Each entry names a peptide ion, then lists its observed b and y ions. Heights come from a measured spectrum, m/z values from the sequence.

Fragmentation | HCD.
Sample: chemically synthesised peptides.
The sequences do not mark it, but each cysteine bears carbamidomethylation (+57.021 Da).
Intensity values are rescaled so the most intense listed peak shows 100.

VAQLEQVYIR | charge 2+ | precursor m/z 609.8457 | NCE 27
171.113 30 b2
175.119 20 y1
288.203 16 y2
299.171 64 b3
339.700 2 y5 2+
404.222 2 y6 2+
412.255 12 b4
451.266 47 y3
460.764 2 y7 2+
524.793 24 y8 2+
541.298 8 b5
550.335 28 y4
560.311 10 y9 2+
669.357 6 b6
678.393 50 y5
768.425 5 b7
807.436 100 y6
920.520 100 y7
931.488 2 b8
1048.579 29 y8
1119.616 11 y9

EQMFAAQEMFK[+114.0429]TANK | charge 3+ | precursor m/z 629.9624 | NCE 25
147.113 22 y1
258.108 41 b2
261.156 28 y2
332.193 16 y3
389.149 13 b3
411.727 15 y6 2+
433.241 37 y4
477.247 12 y7 2+
536.217 6 b4
605.798 23 y9 2+
641.316 69 y10 2+
675.378 38 y5
676.835 99 y11 2+
678.292 16 b6
750.369 100 y12 2+
815.889 96 y13 2+
822.447 55 y6
935.393 10 b8
953.487 34 y7
1082.530 39 y8
1210.589 14 y9

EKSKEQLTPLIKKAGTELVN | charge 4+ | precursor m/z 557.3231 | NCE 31
133.061 100 y1
232.129 16 y2
258.145 1 b2
345.177 1 b3
422.232 1 b7 2+
472.756 11 b8 2+
521.282 3 b9 2+
577.824 6 b10 2+
628.026 5 b17 3+
634.366 2 b11 2+
657.049 7 y18 3+
665.721 8 b18 3+
698.744 2 b19 3+
843.457 2 b7
941.554 3 y17 2+
944.505 7 b8
998.078 4 b18 2+

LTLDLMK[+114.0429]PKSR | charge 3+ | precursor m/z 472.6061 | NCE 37
175.119 21 y1
215.139 31 b2
262.151 6 y2
365.222 9 y5 2+
390.246 4 y3
430.742 11 y6 2+
443.250 3 b4
487.299 100 y4
544.798 13 y8 2+
601.340 6 y9 2+
651.864 2 y10 2+
729.437 33 y5
860.477 32 y6
973.561 13 y7
1088.588 17 y8

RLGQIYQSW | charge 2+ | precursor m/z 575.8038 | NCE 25
205.097 53 y1
270.192 3 b2
284.682 2 b5 2+
292.129 100 y2
327.214 1 b3
366.214 7 b6 2+
420.188 9 y3
430.243 7 b7 2+
455.272 14 b4
473.759 16 b8 2+
568.357 64 b5
583.251 7 y4
696.335 1 y5
731.420 49 b6
859.478 95 b7
946.510 57 b8